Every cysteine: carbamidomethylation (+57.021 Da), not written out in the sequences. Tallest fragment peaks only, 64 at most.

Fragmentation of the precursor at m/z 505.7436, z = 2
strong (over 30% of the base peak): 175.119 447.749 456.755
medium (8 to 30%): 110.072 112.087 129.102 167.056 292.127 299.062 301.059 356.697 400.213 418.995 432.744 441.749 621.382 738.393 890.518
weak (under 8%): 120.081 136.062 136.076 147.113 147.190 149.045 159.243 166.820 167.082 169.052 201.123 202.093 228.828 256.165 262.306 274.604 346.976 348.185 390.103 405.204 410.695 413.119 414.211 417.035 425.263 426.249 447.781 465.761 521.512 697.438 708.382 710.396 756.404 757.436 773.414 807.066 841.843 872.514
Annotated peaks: no assignments
Putative IDs: unidentified
Observed mass: 1009.473 Da

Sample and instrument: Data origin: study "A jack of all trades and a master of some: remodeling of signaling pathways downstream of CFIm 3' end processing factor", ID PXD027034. Biological source: Homo sapiens. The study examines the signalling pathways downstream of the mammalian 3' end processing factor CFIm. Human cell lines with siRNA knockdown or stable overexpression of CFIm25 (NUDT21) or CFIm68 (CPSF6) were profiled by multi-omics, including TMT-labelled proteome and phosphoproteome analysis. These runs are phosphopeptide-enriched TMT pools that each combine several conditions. The data come from Q Exactive HF.